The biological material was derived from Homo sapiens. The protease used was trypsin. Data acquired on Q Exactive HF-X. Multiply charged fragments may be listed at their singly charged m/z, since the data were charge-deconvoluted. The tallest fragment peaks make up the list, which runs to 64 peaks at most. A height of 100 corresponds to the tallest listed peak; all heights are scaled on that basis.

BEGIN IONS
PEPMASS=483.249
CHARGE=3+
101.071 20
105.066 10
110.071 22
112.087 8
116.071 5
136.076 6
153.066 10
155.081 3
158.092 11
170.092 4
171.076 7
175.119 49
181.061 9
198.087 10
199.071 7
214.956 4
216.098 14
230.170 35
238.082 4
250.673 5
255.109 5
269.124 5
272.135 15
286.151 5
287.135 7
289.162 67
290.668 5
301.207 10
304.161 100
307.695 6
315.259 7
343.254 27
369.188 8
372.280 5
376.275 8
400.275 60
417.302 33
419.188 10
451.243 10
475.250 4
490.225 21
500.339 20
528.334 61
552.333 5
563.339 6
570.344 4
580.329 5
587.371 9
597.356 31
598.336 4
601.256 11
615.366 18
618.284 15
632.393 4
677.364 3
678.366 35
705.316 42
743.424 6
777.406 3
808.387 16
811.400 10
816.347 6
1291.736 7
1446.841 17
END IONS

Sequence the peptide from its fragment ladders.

Converting the precursor at m/z 483.249 (3+) to neutral mass gives 1446.725 Da.

Beginning at water plus a proton (19.018), read the y ions from the C-terminus:
y1 175.119: +156.101 = R
y2 304.161: +129.042 = E
y3 419.188: +115.027 = D
y4 490.225: +71.037 = A
y5 618.284: +128.059 = Q
y6 705.316: +87.032 = S
Delta (MH+ - last y): 742.42 = a gap that this step does not resolve

b fragments, read from the N-terminus, starting with one proton (1.007):
b1 343.254: +342.247 = L/I with the terminal +229.16
b2 400.275: +57.021 = G
b3 528.334: +128.059 = Q
b4 615.366: +87.032 = S
b5 743.424: +128.058 = Q

The matched peptide is [+229.1629]-LGQSQSQADER, calculated mass 1446.727 Da. The mass differences alone cannot distinguish L from I.

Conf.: 99%
Labelled peaks: 101.071 = immonium Q, 112.087 = immonium R-17, 158.092 = y1-17, 175.119 = y1, 198.087 = int. QS-18, 216.098 = int. QS, 230.170 = whole tag, 286.151 = y2-18, 287.135 = y2-17, 304.161 = y2, 315.259 = a1, 343.254 = b1, 372.280 = a2, 400.275 = b2, 419.188 = y3, 490.225 = y4, 500.339 = a3, 528.334 = b3, 587.371 = a4, 597.356 = b4-18, 598.336 = b4-17, 601.256 = y5-17, 615.366 = b4, 618.284 = y5, 705.316 = y6, 743.424 = b5, 816.347 = y7-17